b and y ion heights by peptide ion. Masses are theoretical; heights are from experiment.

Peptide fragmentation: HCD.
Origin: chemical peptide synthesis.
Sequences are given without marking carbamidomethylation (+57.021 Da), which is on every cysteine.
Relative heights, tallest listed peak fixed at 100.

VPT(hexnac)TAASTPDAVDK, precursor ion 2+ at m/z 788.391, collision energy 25
pk 903.442 100 <y9>
pk 832.405 74 <y8>
pk 644.325 70 <y6>
pk 1075.527 64 <y11>
pk 974.479 57 <y10>
pk 745.373 41 <y7>
pk 262.140 40 <y2>
pk 197.128 32 <b2>
pk 738.857 22 <y13++>
pk 432.245 21 <y4>
pk 147.113 14 <y1>
pk 1379.654 11 <y12>
pk 361.208 9 <y3>
pk 501.255 9 <b3>

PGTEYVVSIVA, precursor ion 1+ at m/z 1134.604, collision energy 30
pk 647.304 100 <b6>
pk 548.235 86 <b5>
pk 385.172 65 <b4>
pk 746.372 53 <b7>
pk 833.404 29 <b8>
pk 256.129 24 <b3>
pk 946.488 9 <b9>
pk 155.081 5 <b2>

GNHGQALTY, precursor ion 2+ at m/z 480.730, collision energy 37
pk 182.081 100 <y1>
pk 565.248 61 <b6>
pk 283.129 47 <y2>
pk 494.211 29 <b5>
pk 678.332 20 <b7>
pk 366.152 18 <b4>
pk 309.131 15 <b3>

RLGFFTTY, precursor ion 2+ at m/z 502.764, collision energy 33
pk 182.081 100 <y1>
pk 621.351 57 <b5>
pk 722.398 56 <b6>
pk 474.282 55 <b4>
pk 283.129 49 <y2>
pk 823.446 47 <b7>
pk 327.214 4 <b3>
pk 361.703 3 <b6++>
pk 270.192 2 <b2>
pk 384.177 2 <y3>

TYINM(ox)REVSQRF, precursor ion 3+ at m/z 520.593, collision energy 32
pk 648.330 100 <y10++>
pk 591.788 40 <y9++>
pk 729.862 20 <y11++>
pk 265.118 17 <b2>
pk 537.278 6 <y4>
pk 166.086 4 <y1>
pk 534.766 4 <y8++>
pk 636.346 4 <y5>
pk 461.249 3 <y7++>
pk 765.389 2 <y6>